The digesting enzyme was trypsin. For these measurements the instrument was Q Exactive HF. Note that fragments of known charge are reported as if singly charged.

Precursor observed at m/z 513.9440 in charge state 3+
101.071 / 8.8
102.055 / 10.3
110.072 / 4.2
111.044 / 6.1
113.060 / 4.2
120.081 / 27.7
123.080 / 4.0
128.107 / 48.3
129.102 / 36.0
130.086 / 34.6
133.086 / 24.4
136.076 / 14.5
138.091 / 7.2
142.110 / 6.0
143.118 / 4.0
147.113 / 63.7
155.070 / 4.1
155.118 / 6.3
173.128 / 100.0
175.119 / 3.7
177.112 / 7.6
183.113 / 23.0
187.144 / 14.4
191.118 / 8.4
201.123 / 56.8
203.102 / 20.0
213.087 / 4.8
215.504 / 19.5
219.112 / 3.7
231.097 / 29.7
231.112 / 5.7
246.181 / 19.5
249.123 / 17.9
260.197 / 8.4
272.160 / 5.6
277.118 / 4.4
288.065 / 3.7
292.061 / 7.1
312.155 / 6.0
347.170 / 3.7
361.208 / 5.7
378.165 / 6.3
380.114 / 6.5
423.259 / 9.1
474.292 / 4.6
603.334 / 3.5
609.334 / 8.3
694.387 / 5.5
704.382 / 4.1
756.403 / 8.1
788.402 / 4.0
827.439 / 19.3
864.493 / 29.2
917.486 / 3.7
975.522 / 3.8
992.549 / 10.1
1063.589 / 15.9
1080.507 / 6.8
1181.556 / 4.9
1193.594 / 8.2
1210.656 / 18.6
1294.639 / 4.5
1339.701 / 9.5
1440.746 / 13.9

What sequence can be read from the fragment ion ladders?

Precursor: m/z 513.9440; charge: 3+; neutral mass: 1538.810 Da.

For the y series, read from the C-terminus and start from water plus a proton (19.018):
y1 147.113: +128.095 = K
y2 260.197: +113.084 = L/I
y3 423.259: +163.062 = Y
y5 694.387: +271.128 = a gap that fits D + R (order open)
y7 864.493: +170.106 = a gap that fits A + V, or G + L/I (order open)
y8 992.549: +128.056 = Q
y9 1063.589: +71.040 = A
y10 1210.656: +147.067 = F
y11 1339.701: +129.045 = E
y12 1440.746: +101.045 = T
From the final y ion to the whole peptide (MH+): 99.07 = V

These steps get as far as VTEFAQ{170.106}{271.128}YLK, leaving the gaps open. Leu and Ile weigh the same, so both are written L.

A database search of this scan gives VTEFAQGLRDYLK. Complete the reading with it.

Gap 170.106 -> GL (170.106)
Gap 271.128 -> RD (271.128)
Total: 1538.809 Da calculated, 1538.810 Da from the precursor.

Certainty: very strong, 99%
Assignments: 101.071 Q immonium, 102.055 E immonium, 120.081 F immonium, 129.102 y1-18, 130.086 y1-17, 136.076 Y immonium, 147.113 y1, 173.128 a2, 183.113 b2-18, 191.118 internal FA-28, 201.123 b2, 203.102 internal TE-28, 213.087 internal TE-18, 219.112 internal FA, 231.097 internal TE, 249.123 internal EF-28, 260.197 y2, 277.118 internal EF, 312.155 b3-18, 347.170 internal FAQ, 378.165 internal TEF, 423.259 y3, 694.387 y5, 864.493 y7, 975.522 y8-17, 992.549 y8, 1063.589 y9, 1210.656 y10, 1339.701 y11, 1440.746 y12